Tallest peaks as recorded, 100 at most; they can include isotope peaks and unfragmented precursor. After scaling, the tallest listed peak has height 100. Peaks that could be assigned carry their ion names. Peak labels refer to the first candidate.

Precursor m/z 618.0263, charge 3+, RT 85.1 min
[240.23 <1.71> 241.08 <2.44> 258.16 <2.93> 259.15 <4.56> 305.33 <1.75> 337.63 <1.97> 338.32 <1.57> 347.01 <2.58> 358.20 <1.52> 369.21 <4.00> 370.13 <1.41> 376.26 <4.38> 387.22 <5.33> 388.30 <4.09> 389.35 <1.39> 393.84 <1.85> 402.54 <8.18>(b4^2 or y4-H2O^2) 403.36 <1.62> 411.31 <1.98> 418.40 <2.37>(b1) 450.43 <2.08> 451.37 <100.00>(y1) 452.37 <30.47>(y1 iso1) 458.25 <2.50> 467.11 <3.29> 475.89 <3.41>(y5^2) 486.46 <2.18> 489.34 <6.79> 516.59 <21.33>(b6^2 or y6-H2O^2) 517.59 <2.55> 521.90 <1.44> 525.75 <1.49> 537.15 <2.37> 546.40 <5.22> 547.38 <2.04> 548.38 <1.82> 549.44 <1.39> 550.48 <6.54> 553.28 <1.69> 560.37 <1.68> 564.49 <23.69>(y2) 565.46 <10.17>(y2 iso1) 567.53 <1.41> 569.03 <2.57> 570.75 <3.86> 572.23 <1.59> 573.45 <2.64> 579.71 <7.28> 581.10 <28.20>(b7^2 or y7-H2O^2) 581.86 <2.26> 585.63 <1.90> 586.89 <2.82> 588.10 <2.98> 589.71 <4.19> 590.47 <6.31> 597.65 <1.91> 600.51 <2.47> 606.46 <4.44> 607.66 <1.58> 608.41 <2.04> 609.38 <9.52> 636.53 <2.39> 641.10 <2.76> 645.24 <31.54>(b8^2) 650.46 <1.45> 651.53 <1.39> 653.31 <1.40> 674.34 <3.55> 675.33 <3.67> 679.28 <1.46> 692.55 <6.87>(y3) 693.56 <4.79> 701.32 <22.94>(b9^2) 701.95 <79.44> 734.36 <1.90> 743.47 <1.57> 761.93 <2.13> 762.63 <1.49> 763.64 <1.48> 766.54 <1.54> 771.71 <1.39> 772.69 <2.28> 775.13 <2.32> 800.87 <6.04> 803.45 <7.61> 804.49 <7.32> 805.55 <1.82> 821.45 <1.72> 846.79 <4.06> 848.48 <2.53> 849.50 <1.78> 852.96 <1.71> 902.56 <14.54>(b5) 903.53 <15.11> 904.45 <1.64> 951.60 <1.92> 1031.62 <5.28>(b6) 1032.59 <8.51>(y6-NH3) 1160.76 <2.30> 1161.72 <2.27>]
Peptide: (tmtpro)-LQQEVEEQLK(tmtpro), probability 0.99
PTMs: a TMTpro tag on the N-terminus and a TMTpro tag on K10; Elemental formula: C69[13C]14H140N16[15N]4O26; Calculated mass: 1851.0599 Da; Precursor mass error: -1.5 ppm; Backbone bonds with an ion: 6 of 9; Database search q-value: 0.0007; Protein match: HAUS augmin-like complex subunit 4 (HAUS4, Q9H6D7); Location: 164-173; Organism: Homo sapiens; Precursor neutral mass: 1851.057 Da

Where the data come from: The sample analysed here came from Homo sapiens. Experimental condition: strain: HEK293T; material: cell lysate, soluble fraction after heating; treatment: thermal gradient 42-62 °C (PISA); fraction: 2. For digestion, trypsin was used. The mass spectrometer used was Orbitrap Eclipse, with CID as the fragmentation method. Expect fragment mass errors of up to 0.5 m/z.